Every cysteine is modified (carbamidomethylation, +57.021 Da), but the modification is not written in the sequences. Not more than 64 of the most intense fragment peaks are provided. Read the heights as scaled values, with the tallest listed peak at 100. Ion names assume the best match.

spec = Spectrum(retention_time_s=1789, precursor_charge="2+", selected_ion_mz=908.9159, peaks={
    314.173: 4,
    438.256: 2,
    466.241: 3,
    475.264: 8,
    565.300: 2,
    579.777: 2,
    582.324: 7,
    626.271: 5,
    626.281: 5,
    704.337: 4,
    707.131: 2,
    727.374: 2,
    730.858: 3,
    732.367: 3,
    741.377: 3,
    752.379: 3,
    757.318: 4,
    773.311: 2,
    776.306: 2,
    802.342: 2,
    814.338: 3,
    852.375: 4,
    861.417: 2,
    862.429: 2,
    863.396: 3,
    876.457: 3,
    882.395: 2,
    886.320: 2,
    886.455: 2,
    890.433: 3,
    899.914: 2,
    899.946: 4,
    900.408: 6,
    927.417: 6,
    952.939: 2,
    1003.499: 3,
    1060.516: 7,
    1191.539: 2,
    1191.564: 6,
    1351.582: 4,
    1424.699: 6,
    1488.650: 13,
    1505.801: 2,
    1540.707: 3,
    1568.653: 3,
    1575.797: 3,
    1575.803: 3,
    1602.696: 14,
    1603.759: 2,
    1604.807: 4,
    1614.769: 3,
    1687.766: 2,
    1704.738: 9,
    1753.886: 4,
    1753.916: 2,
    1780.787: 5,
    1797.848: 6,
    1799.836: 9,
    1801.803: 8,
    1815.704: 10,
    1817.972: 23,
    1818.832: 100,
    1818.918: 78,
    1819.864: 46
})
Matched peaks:
m/z 475.264: y4
m/z 704.337: y6
m/z 1003.499: y8
m/z 1060.516: y9
m/z 1191.564: y10
m/z 1351.582: y11
m/z 1488.650: y12
m/z 1602.696: y13
m/z 852.375: y14++
m/z 466.241: b4
m/z 626.271: b5
m/z 757.318: b6
m/z 814.338: b7
m/z 927.417: b8
m/z 899.914: p-H2O++
m/z 900.408: p-NH3++
Top candidate: ITNHCMGIWNDTQAR 0.99
Mods: only the fixed ones
Calculated mass: 1815.8145 Da
Mass error: +1.5 ppm
Explained intensity: 18%
Bond coverage: 10 of 14
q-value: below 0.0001
Neutral mass: 1815.817 Da
Residues the ladder does not order: N10-D11, T12-R15

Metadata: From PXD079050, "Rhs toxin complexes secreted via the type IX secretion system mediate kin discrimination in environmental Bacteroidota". The sample analysed here came from Chryseobacterium nematophagum. Conditions of this sample: material: culture supernatant (secreted proteins); time: overnight culture; extract: TCA precipitation. Digest: trypsin. Measured on timsTOF HT.